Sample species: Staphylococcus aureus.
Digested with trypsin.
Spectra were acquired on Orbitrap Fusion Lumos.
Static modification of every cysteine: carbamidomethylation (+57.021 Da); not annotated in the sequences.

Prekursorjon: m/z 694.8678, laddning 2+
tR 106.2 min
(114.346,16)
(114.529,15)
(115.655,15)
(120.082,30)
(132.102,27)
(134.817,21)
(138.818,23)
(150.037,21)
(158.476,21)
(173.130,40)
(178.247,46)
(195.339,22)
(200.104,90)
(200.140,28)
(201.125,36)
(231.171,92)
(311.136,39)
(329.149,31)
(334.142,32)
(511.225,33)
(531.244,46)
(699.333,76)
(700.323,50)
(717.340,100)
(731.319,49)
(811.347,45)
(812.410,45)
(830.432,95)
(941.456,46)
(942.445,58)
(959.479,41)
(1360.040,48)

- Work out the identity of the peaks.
  m/z 132.10: y1
m/z 231.17: y2
m/z 201.13: b2
m/z 717.34: b7
m/z 830.43: b8
m/z 959.48: b9
m/z 699.33: b7-H2O
m/z 700.32: b7-NH3
m/z 812.41: b8-H2O
m/z 941.46: b9-H2O
m/z 942.45: b9-NH3
m/z 173.13: a2
m/z 200.10: AQ internal
m/z 311.14: EAQ-H2O internal
m/z 329.15: EAQ internal

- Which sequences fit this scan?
  LSVDTSNIEAQVL, probability 99%

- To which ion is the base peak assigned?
  m/z 717.340 = b7; the first 7 residues (LSVDTSN), charge 1+.

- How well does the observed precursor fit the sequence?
  +1.1 ppm, based on a calculated m/z of 694.8670.